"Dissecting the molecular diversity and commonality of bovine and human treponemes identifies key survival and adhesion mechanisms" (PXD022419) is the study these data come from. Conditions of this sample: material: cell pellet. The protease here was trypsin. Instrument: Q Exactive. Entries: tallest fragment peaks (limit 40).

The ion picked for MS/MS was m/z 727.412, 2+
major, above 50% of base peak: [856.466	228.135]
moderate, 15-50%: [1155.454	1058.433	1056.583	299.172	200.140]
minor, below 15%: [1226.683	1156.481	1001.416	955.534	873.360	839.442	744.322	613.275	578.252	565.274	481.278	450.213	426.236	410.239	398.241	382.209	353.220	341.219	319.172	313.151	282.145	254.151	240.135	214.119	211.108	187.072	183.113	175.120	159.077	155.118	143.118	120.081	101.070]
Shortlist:
1) NLAVTVPTNIQQR - 99%
Mods: none
Elemental formula: C62H108N20O20
Theoretical neutral mass: 1452.8049 Da
From protein: Flagellar filament outer layer protein FlaA (HMPREF9195_00014, A0AA87NNU0)
Position in protein: 166-178
Order not fixed by the main ion series: N1-L2, P7-Q12
Fragment matches:
* 175.120 = y1
* 856.466 = y7
* 955.534 = y8
* 1056.583 = y9
* 1226.683 = y11
* 228.135 = b2
* 299.172 = b3
* 398.241 = b4
* 839.442 = y7-NH3
* 211.108 = b2-NH3
* 282.145 = b3-NH3
* 481.278 = b5-H2O
* 200.140 = a2
* 313.151 = internal-PTN
* 426.236 = internal-PTNI
* 101.070 = Q immonium
Apparently also in the isolation window: GELPGQEMYMSGR [z=2] - b2 187.072, y3 319.172, y4 450.213, y5 613.275, y6 744.322, y7 873.360, y8 1001.416